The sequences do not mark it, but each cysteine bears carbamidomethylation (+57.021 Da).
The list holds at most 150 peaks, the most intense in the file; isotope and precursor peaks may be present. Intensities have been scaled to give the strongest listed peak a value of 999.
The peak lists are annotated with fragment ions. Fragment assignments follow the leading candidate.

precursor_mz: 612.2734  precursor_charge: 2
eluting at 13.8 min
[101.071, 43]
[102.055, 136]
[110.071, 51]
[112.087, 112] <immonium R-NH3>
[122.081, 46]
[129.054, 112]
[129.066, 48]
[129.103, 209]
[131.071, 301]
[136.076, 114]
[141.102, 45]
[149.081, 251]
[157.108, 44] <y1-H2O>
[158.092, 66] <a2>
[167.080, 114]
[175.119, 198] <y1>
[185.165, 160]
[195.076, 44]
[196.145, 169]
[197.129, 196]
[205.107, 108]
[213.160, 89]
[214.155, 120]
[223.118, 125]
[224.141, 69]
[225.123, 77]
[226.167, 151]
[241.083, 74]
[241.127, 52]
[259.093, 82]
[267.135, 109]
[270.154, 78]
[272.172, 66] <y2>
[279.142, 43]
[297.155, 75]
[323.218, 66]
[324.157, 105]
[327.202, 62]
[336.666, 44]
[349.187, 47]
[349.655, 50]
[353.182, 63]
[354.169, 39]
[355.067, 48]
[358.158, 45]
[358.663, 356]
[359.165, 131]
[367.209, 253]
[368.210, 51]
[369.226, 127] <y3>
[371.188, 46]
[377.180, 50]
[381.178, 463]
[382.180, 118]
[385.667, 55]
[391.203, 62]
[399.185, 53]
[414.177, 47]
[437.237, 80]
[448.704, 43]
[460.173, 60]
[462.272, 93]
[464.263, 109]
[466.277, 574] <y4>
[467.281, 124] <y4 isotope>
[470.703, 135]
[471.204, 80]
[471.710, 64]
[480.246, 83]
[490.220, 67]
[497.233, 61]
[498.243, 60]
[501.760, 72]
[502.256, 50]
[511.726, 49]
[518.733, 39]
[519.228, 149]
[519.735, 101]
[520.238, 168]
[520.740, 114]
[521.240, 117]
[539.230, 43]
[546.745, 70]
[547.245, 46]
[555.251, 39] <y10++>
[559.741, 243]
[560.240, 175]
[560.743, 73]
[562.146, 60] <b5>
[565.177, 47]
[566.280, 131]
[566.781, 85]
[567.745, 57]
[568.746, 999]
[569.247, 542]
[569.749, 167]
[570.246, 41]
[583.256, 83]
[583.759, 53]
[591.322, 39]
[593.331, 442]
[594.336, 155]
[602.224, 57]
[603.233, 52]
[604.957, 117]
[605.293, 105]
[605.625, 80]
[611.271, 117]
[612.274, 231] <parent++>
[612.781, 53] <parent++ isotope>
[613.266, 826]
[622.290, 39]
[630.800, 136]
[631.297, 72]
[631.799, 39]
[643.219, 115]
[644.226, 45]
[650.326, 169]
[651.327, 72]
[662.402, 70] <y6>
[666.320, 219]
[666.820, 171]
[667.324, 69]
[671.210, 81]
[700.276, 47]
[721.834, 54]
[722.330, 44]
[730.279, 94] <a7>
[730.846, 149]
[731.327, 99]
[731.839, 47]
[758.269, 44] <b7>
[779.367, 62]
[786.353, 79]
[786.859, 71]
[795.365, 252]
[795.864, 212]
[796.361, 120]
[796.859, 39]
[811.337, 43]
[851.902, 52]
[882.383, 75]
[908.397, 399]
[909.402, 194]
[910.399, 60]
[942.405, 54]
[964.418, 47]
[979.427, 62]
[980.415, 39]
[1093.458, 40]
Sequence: NAPPEPVPPPR and an iron(III) ion in place of three protons (+52.911 Da), position not fixed by the fragments
Estimated probability: 40%
Neutral mass: 1222.532 Da

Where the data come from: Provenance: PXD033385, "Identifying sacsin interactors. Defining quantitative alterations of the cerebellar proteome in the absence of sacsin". The study covers Homo sapiens and Mus musculus. Mouse cerebellum lysed in 8 M urea, in-solution trypsin digestion, label-free nLC-ESI-MS/MS on Orbitrap Exploris 480; sacsin immunoprecipitation eluates from differentiated SH-SY5Y cells analysed on Q Exactive HF. Conditions of this sample: strain: SH-SY5Y; material: SH-SY5Y cells differentiated into neurons; genotype: SACS knockout; treatment: anti-sacsin immunoprecipitation; extract: sacsin immunoprecipitation eluate; method: Q Exactive HF. Proteolysis: trypsin. The fragmentation method was HCD.